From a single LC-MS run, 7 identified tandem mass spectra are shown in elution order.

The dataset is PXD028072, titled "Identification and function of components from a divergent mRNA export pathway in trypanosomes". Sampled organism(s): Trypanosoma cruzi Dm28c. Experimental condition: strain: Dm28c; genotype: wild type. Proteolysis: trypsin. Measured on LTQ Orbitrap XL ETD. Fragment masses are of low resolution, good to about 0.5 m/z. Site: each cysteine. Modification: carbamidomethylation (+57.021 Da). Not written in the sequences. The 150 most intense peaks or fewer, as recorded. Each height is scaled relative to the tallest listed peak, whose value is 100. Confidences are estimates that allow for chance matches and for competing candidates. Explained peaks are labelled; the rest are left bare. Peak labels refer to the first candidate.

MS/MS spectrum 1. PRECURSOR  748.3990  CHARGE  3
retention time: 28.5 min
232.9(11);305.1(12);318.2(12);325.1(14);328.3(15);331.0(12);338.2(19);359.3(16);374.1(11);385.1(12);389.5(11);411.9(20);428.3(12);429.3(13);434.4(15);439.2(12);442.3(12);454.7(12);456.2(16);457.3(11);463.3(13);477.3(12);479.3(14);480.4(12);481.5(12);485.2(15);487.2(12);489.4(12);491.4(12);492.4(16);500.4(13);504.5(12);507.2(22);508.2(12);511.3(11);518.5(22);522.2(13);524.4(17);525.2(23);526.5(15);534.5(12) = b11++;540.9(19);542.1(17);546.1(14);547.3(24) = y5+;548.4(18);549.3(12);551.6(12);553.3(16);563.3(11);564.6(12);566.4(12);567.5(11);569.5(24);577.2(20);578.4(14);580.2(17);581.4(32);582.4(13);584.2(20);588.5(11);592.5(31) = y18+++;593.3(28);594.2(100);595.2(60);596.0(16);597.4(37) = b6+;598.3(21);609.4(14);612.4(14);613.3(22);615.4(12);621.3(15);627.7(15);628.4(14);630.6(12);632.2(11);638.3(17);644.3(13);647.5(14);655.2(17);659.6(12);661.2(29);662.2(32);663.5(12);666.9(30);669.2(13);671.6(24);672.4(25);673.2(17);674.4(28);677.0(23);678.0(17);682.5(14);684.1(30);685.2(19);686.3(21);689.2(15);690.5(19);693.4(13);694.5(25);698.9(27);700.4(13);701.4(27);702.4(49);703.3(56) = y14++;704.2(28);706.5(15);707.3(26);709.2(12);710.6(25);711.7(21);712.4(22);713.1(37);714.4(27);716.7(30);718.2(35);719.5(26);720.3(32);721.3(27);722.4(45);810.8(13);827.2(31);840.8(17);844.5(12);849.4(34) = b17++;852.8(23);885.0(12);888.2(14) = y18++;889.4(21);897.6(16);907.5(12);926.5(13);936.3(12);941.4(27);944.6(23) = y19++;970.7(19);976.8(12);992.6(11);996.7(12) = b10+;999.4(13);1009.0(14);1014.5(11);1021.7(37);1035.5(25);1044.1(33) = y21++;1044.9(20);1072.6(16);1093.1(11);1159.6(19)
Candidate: RAQIAGLQSAASSTRPTPSSTR
Assignment confidence: 99%

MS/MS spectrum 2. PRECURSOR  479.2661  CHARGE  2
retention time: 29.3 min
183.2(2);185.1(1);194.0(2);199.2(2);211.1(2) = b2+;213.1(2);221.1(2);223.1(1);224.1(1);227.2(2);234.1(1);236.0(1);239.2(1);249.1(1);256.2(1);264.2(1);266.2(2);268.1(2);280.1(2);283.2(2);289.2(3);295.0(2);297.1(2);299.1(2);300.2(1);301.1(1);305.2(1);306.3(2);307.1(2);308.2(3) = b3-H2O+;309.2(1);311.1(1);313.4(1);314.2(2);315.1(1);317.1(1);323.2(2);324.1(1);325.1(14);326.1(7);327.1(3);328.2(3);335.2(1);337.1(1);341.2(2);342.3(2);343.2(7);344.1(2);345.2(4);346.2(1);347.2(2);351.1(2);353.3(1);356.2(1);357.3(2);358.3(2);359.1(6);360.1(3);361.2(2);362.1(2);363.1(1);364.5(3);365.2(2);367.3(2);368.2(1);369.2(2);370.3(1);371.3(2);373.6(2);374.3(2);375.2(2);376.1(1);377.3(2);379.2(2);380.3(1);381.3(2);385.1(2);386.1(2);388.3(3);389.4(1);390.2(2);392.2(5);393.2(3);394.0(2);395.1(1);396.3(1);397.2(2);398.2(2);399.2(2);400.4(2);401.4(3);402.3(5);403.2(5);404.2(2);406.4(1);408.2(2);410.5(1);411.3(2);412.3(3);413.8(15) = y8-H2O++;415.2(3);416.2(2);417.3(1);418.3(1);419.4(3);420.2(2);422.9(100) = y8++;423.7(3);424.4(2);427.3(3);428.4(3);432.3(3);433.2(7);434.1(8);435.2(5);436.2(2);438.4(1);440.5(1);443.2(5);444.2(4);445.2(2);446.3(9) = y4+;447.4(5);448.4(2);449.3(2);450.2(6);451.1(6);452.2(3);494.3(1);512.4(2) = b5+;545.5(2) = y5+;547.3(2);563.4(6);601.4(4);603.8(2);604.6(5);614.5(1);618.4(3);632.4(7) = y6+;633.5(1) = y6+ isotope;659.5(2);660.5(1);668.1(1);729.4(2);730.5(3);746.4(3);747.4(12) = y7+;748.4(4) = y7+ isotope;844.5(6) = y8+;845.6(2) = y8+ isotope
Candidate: LPDSVPTTK
Assignment confidence: 98%

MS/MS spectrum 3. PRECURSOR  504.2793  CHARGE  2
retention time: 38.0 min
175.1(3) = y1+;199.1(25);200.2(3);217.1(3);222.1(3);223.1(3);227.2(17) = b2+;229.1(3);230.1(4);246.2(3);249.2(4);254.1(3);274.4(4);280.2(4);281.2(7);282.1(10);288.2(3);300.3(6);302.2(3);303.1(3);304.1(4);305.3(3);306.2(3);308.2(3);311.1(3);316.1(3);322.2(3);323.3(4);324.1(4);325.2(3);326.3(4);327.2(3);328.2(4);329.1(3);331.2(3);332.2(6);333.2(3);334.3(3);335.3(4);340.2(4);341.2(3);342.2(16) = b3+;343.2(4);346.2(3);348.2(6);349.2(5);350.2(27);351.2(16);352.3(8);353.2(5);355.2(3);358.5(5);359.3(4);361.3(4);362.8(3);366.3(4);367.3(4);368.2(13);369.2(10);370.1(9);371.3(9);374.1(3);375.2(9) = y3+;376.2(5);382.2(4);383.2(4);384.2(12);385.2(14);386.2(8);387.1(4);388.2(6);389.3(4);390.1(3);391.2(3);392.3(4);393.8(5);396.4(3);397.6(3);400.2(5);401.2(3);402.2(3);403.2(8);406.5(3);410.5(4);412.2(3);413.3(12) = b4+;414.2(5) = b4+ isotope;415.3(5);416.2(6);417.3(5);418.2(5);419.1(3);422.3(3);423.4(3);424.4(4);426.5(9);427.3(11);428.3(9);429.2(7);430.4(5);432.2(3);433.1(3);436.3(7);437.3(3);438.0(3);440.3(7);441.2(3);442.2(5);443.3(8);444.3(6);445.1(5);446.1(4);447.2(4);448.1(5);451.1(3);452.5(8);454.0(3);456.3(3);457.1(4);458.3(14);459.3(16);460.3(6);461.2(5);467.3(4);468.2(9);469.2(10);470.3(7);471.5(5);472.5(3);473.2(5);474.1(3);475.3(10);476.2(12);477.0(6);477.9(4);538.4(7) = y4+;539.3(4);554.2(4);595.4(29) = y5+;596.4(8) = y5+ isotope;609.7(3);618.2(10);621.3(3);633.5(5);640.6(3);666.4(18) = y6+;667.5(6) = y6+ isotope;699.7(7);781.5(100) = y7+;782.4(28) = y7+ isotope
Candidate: LLDAGYTVR
Assignment confidence: 99%

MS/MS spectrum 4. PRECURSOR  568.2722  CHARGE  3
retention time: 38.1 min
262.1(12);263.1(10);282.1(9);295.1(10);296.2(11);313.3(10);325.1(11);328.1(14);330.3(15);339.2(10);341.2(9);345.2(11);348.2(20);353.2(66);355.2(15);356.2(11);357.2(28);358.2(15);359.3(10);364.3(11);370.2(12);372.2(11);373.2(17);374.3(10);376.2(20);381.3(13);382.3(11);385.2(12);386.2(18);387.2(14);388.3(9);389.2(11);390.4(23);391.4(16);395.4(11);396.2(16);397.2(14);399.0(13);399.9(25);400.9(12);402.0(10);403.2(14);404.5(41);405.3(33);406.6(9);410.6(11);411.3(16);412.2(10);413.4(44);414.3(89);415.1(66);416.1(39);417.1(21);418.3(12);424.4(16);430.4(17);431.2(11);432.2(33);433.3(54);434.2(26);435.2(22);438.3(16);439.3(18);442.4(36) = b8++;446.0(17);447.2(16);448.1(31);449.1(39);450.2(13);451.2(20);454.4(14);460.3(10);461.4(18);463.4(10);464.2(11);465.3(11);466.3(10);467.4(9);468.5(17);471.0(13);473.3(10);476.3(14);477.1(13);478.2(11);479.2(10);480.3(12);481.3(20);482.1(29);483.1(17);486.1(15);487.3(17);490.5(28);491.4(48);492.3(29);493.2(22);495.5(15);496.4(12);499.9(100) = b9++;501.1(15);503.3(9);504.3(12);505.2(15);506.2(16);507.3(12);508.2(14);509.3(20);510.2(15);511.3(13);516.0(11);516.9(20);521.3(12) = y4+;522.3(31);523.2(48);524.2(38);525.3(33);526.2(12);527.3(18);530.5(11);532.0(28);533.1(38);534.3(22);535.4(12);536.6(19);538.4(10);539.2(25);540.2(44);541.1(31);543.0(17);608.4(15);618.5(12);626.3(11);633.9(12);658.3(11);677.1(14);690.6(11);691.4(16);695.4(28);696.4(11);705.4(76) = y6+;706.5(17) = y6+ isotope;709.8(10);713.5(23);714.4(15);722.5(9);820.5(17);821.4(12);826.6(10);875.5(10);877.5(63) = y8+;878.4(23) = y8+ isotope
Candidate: ERPNESLGDPSSWTK
Assignment confidence: 99%

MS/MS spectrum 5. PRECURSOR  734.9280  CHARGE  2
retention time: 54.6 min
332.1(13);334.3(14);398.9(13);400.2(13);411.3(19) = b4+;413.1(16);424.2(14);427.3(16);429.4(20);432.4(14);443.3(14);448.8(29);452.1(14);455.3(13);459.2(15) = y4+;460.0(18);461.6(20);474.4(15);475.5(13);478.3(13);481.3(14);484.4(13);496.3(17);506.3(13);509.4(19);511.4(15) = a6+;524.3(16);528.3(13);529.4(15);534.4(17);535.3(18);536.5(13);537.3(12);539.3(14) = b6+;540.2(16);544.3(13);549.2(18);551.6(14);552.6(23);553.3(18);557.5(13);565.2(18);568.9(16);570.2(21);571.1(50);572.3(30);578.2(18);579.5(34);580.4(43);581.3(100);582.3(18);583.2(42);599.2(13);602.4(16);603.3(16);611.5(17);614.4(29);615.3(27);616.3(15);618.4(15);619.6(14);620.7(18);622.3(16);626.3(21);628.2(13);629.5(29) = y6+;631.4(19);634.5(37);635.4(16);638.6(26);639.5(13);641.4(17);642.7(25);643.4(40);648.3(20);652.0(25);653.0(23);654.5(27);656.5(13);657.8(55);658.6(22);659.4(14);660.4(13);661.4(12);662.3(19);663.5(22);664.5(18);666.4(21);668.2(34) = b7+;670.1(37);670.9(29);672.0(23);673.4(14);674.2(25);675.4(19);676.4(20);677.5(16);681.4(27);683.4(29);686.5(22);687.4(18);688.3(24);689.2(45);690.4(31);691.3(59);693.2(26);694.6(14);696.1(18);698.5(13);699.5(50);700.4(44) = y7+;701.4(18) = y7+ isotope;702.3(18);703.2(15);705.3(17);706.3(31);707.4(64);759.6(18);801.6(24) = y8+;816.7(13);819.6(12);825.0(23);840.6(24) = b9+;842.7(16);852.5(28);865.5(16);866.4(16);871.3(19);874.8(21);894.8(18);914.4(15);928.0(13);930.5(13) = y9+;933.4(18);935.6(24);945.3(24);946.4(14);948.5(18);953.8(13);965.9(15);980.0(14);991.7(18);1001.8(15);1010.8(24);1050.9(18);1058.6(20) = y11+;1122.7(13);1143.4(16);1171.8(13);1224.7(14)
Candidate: IALLGAETAGLVNRA
Assignment confidence: 90%

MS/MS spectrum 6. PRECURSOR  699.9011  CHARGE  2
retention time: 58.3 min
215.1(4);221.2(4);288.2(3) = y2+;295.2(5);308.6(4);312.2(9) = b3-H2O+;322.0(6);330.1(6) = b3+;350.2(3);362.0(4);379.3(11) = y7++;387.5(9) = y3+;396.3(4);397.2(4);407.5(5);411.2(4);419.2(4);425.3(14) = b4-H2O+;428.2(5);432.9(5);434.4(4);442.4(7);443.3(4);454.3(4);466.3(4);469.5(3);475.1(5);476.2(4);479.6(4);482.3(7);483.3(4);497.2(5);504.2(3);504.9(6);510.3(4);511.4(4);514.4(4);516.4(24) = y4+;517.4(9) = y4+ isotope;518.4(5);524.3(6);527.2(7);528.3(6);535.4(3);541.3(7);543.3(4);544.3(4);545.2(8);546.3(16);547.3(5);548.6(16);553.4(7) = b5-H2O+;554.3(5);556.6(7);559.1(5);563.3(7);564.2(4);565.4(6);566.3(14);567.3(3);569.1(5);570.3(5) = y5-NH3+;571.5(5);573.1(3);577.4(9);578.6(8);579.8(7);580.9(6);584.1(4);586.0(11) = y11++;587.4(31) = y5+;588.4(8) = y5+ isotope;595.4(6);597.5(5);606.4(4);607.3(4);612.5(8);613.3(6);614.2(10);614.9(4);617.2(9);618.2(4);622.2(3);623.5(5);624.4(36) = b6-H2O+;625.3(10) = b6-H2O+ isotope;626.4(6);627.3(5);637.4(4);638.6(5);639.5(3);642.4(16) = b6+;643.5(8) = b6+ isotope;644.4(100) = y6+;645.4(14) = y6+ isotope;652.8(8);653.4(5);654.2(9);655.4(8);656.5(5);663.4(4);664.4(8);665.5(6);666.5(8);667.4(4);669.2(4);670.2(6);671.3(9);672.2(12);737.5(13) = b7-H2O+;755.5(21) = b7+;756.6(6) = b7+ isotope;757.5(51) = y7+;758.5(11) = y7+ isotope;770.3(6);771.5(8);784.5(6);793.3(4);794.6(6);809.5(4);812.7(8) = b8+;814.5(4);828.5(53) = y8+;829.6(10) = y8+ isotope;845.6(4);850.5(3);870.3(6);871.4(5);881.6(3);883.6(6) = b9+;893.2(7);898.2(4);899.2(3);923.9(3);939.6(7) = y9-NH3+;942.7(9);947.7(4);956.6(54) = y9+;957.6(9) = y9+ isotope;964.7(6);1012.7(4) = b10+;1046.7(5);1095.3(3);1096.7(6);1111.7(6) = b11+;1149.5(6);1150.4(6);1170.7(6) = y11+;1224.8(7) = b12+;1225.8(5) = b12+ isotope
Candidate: EVTLQALGAEVIR
Assignment confidence: 99%

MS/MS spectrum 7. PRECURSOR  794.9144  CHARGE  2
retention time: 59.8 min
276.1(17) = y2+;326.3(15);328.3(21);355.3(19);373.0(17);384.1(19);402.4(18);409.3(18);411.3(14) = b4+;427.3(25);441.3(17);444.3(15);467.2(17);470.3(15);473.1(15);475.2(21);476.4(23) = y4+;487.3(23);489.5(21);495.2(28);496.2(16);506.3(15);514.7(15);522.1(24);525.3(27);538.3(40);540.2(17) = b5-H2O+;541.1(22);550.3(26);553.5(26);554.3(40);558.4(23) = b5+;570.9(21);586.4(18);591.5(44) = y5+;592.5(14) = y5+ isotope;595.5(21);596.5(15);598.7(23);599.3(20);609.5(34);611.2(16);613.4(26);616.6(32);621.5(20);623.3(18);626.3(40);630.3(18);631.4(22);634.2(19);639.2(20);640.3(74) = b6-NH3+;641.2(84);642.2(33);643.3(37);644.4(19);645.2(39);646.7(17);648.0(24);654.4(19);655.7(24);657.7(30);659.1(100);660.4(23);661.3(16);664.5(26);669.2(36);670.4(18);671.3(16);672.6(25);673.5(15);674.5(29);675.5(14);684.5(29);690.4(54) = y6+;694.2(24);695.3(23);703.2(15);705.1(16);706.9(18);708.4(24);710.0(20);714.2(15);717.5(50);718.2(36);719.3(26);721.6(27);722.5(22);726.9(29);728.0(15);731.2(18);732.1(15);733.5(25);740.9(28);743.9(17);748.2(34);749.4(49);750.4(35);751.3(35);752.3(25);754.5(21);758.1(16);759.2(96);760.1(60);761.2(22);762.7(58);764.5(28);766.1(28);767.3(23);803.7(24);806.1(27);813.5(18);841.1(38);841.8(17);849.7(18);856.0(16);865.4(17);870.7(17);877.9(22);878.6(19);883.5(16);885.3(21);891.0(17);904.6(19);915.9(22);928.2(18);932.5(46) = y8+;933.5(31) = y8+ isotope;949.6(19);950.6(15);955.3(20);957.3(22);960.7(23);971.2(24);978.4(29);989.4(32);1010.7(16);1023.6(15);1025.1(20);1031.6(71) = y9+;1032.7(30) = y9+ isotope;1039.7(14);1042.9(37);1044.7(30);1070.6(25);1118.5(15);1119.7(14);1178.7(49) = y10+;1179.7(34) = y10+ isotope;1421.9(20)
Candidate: APNQFVELVDTVEK
Assignment confidence: 99%